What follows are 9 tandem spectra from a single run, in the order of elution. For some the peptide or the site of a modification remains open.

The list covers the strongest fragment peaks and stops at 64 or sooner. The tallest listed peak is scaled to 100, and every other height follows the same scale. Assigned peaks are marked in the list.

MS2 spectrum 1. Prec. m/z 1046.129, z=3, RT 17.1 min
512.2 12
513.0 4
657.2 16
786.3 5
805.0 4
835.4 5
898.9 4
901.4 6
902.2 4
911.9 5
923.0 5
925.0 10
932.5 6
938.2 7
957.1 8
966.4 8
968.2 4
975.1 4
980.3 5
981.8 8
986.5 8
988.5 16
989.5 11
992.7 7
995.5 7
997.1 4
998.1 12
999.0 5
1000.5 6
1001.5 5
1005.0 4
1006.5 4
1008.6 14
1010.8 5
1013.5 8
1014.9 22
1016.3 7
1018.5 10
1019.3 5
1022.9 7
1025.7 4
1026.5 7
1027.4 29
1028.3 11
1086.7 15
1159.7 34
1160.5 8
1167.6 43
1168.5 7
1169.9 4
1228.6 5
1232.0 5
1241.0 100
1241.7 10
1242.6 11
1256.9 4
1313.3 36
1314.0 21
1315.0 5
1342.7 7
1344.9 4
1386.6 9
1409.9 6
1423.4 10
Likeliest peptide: no reliable match

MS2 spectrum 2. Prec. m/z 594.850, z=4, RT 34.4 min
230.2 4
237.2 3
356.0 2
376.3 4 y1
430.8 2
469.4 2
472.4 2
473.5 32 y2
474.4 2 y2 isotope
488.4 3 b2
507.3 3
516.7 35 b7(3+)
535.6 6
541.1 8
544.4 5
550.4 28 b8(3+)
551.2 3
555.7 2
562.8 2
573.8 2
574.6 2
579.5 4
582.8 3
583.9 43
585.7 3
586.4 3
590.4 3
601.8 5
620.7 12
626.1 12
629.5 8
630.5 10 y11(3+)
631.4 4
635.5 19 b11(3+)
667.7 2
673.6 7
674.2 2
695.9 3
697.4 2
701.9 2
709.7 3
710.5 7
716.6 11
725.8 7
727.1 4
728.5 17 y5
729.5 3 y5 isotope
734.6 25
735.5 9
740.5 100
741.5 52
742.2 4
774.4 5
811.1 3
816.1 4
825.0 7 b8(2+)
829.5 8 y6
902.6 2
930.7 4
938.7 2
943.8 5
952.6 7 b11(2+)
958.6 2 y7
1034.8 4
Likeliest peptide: [TMT6plex]-EESK[TMT6plex]K[TMT6plex]EETPGTPK[TMT6plex]
Confidence in the match: very strong, 99%
Bond coverage: 6 of 12 | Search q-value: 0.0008 | Residues the ladder does not order: E1-E2, S3-E6, P9-T11

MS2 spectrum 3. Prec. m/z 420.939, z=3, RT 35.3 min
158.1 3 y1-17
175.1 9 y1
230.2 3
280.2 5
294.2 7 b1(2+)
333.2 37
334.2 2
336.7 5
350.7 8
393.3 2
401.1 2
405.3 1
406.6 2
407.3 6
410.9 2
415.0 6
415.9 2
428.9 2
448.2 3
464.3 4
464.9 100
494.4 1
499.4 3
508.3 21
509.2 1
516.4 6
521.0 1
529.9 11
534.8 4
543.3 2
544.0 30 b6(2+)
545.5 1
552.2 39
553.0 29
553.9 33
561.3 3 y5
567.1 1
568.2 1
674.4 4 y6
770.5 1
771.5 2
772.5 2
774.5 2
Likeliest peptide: [TMT6plex]-K[TMT6plex]LTSTPR
Confidence in the match: strong, 90%
Bond coverage: 3 of 6 | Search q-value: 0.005 | Residues the ladder does not order: T3-P6

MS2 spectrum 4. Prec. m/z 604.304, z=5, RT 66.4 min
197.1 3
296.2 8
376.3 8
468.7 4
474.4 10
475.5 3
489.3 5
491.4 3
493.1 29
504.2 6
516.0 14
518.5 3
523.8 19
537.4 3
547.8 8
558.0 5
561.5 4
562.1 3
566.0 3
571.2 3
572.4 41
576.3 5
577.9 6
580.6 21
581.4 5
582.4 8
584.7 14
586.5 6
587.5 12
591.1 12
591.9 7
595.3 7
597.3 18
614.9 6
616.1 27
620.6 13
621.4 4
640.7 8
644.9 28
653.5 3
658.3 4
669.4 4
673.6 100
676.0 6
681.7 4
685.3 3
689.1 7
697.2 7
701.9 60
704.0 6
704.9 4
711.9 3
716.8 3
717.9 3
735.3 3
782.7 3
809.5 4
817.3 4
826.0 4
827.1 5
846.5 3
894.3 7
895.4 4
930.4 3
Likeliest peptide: unassigned

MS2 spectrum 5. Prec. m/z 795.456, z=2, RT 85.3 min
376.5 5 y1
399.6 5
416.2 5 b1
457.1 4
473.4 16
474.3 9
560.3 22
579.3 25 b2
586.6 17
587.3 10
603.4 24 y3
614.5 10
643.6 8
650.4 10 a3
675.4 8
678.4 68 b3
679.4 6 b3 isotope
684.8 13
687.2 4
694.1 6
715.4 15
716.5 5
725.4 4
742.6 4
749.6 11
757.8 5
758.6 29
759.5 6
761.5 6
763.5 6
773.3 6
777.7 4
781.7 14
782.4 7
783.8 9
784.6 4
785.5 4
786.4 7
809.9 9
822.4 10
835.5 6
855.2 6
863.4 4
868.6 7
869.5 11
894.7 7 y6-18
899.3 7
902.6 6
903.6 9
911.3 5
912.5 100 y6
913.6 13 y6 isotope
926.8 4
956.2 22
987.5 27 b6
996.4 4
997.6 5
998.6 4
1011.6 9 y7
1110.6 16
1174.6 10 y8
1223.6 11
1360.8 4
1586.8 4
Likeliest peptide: [TMT6plex]-WYVPPDQVK[TMT6plex]
Confidence in the match: weak, 55%

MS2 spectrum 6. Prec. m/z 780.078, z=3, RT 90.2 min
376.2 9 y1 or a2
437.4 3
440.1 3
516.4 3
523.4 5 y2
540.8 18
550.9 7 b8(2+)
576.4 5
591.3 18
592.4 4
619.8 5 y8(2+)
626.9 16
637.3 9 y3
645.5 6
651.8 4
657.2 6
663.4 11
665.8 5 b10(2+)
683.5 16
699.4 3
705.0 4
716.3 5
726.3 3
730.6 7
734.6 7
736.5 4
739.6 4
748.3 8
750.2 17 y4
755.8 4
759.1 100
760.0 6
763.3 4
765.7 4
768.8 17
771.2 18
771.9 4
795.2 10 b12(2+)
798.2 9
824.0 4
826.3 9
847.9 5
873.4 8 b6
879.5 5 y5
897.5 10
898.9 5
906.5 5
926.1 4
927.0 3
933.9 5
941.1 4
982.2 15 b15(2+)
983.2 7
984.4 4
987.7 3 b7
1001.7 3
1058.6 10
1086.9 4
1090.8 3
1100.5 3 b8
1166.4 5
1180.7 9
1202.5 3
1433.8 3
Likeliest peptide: [TMT6plex]-SSLLDQNLTEEEINM[Oxidation]K[TMT6plex]
Confidence in the match: strong, 90%
Bond coverage: 9 of 15 | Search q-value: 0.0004 | Residues the ladder does not order: S1-Q6, T9-E10

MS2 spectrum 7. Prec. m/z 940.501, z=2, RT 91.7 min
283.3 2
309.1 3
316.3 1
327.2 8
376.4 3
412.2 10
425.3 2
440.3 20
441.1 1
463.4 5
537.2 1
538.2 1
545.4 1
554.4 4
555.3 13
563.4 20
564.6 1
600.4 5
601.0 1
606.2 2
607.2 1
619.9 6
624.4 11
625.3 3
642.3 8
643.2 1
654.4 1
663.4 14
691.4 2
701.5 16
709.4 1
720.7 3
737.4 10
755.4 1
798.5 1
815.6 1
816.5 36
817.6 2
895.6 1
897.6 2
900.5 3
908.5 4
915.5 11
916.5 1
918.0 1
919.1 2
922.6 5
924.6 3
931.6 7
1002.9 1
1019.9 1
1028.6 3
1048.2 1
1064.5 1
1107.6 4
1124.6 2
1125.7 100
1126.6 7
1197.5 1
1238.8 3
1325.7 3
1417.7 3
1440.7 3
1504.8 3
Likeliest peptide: no peptide assigned

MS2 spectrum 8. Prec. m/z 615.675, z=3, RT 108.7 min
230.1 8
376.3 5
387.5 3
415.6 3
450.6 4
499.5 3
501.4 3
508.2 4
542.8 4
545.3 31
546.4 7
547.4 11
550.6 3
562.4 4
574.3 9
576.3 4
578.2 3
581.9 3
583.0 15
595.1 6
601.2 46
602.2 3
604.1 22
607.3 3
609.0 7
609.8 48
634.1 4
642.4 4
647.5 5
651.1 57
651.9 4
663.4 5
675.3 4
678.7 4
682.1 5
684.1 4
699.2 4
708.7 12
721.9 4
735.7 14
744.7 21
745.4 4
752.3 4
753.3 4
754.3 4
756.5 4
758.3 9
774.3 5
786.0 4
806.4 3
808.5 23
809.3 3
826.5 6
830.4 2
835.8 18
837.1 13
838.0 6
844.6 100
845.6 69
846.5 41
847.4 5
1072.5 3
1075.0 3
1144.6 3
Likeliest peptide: unknown

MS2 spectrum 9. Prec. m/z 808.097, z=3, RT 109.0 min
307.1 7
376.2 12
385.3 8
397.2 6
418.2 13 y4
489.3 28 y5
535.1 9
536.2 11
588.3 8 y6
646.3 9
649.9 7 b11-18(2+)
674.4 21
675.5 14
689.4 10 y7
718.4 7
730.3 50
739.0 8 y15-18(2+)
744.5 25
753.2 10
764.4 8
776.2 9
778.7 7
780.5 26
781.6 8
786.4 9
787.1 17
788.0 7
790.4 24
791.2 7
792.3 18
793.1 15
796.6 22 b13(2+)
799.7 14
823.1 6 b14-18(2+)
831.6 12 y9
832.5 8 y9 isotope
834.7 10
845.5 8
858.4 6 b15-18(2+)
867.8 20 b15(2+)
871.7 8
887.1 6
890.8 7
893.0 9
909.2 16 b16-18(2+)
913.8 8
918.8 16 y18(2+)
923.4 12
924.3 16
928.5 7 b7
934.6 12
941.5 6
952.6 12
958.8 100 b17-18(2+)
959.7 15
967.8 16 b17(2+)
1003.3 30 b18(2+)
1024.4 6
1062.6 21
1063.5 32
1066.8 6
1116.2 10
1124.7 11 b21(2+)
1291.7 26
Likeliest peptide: [TMT6plex]-GLVSTLQSATEQM[Oxidation]AATVAGSVR
Confidence in the match: strong, 90%
Bond coverage: 8 of 21 | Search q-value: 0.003 | Residues the ladder does not order: G1-S4, T5-Q7, S8-M13, G19-V21

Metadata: The sample under study is from Homo sapiens. Experimental condition: fraction: 17. The proteins underwent trypsin digestion. The fragmentation method was CID, and the measurements were made on Orbitrap Fusion Lumos. Low-resolution MS/MS; allow 0.5 m/z on fragment masses.